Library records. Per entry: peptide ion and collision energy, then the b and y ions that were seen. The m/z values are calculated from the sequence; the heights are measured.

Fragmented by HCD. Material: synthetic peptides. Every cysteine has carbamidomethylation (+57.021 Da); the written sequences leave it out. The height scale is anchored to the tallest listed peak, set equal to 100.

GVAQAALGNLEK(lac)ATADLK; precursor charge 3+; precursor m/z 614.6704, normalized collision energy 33
147.113 100 y1
157.097 62 b2
228.134 62 b3
260.197 93 y2
356.193 45 b4
375.224 69 y3
818.462 33 y7
1060.589 20 y9

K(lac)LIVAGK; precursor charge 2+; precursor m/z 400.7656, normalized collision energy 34
147.113 100 y1
204.134 32 y2
244.166 17 y5^2+
275.171 60 y3
314.207 27 b2
374.240 28 y4
427.292 13 b3
487.324 30 y5
600.408 13 y6
654.419 8 b6

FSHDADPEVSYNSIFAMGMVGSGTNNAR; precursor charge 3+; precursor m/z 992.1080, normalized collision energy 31
175.119 10 y1
235.108 1 b2
246.156 4 y2
360.199 3 y3
372.167 3 b3
385.659 1 b7^2+
438.220 1 y9^2+
450.180 1 b8^2+
474.242 8 y4
487.194 5 b4
499.714 5 b9^2+
503.740 1 y10^2+
543.230 5 b10^2+
558.231 9 b5
575.290 7 y5
597.771 1 y12^2+
624.762 3 b11^2+
632.311 25 y6
673.258 29 b6
681.784 3 b12^2+
719.343 26 y7
725.299 16 b13^2+
763.366 1 y15^2+
770.310 1 b7
776.365 100 y8
781.842 3 b14^2+
855.376 8 b15^2+
863.904 1 y17^2+
875.433 46 y9
890.894 7 b16^2+
899.353 11 b8
956.415 2 b17^2+
984.925 3 b18^2+
998.421 17 b9
1006.473 19 y10
1038.485 1 y20^2+
1050.446 1 b19^2+
1063.495 57 y11
1085.453 9 b10
1099.980 1 b20^2+
1128.490 1 b21^2+
1151.533 1 y22^2+
1172.006 1 b22^2+
1194.535 23 y12
1200.517 1 b23^2+
1248.517 4 b11
1265.573 15 y13
1362.560 2 b12
1412.641 19 y14
1449.592 3 b13
1525.725 2 y15
1562.676 2 b14
1612.757 1 y16
1709.744 1 b15
1726.800 2 y17
1780.781 1 b16
1911.822 1 b17
1976.895 1 y19

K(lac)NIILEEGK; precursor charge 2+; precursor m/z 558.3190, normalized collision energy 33
147.113 7 y1
204.134 32 y2
288.155 1 y5^2+
315.166 100 b2
333.177 30 y3
428.250 47 b3
458.261 1 y8^2+
462.219 32 y4
485.266 5 b8^2+
541.334 8 b4
575.304 61 y5
654.419 1 b5
688.388 65 y6
783.461 3 b6
801.472 50 y7
915.515 33 y8

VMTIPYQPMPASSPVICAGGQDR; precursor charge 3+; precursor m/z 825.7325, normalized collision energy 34
175.119 29 y1
231.116 30 b2
238.117 13 y4^2+
290.146 5 y2
332.164 43 b3
445.248 7 b4
475.226 9 y4
488.237 6 y9^2+
532.247 44 y5
536.764 16 y10^2+
603.284 38 y6
707.841 22 y14^2+
763.315 86 y7
833.423 4 b7
876.399 75 y8
975.468 20 y9
1015.975 5 y19^2+
1061.516 5 b9
1072.517 100 y20^2+
1072.520 100 y10
1159.552 12 y11
1246.584 17 y12
1317.622 15 y13
1414.674 53 y14
1545.715 5 y15
1642.768 22 y16

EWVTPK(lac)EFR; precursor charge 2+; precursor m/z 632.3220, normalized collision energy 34
175.119 10 y1
316.129 19 b2
322.187 13 y2
374.703 30 y5^2+
415.198 3 b3
425.227 6 y6^2+
451.230 7 y3
516.245 1 b4
651.346 7 y4
748.399 100 y5
849.446 65 y6
948.515 54 y7

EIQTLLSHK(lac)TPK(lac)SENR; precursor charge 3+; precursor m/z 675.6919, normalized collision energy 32
175.119 15 y1
243.134 17 b2
253.122 1 y4^2+
289.162 12 y2
353.180 29 y5^2+
371.193 5 b3
401.706 44 y6^2+
418.204 5 y3
452.230 3 y7^2+
472.240 4 b4
505.237 24 y4
552.288 4 y8^2+
561.811 1 b9^2+
585.324 1 b5
620.818 16 y9^2+
664.334 18 y10^2+
705.353 7 y5
720.876 33 y11^2+
777.418 23 y12^2+
785.440 1 b7
802.405 100 y6
827.942 61 y13^2+
891.971 20 y14^2+
903.453 28 y7
922.499 1 b8
948.513 1 y15^2+
1103.569 11 y8
1240.628 3 y9
1327.660 5 y10
1440.744 1 y11

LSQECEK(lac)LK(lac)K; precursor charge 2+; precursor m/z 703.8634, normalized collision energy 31
147.113 100 y1
201.123 36 b2
329.182 16 b3
347.229 93 y2
395.239 2 y5^2+
458.225 26 b4
460.313 53 y3
603.805 1 y8^2+
660.429 41 y4
789.472 40 y5

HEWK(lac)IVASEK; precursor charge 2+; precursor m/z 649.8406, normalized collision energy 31
147.113 72 y1
267.109 100 b2
276.155 23 y2
363.187 46 y3
383.698 10 b5^2+
433.232 3 b6^2+
434.225 29 y4
453.188 14 b3
468.751 1 b7^2+
512.267 4 b8^2+
516.790 1 y8^2+
533.293 17 y5
576.788 2 b9^2+
646.377 26 y6
653.304 32 b4
766.388 22 b5
846.493 21 y7
865.457 26 b6
936.494 13 b7
1023.526 1 b8
1032.572 44 y8
1152.568 7 b9
1161.615 32 y9